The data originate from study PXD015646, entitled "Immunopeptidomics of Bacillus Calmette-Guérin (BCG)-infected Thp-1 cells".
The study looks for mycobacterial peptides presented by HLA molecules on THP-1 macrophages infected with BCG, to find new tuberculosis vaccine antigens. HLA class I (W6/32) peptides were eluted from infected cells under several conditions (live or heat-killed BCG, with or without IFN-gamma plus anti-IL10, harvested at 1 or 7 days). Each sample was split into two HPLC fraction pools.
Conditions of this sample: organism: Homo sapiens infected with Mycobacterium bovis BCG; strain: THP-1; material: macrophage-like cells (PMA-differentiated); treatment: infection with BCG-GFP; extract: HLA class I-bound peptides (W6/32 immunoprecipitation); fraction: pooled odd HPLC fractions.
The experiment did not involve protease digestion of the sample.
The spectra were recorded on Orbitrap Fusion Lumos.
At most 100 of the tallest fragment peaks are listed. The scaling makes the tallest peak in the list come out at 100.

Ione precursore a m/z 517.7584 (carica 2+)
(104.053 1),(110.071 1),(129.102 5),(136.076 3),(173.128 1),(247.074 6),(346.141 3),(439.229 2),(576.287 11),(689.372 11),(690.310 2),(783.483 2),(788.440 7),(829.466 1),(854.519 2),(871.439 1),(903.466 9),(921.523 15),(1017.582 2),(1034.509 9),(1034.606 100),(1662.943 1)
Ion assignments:
| m/z | ion |
|---|---|
| 439.229 | y3 +RTY |
| 576.287 | y4 +H |
| 689.372 | y5 +L |
| 788.440 | y6 +V |
| 903.466 | y7 +D |
| 247.074 | b2 +MD |
| 346.141 | b3 +V |
| 1034.509 | precursor |
| 104.053 | imm. M |
| 110.071 | imm. H |
| 136.076 | imm. Y |
ID: MDVLHRTY
Conf.: 0.99
Molecular formula: C45H71N13O13S; Mass error: +0.7 ppm; Cleavages seen: 5 of 7; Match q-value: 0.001; Source protein: Oxysterol-binding protein-related protein 3 (OSBPL3, Q9H4L5); Precursor neutral mass: 1033.502 Da; Residues the ladder does not order: R6-Y8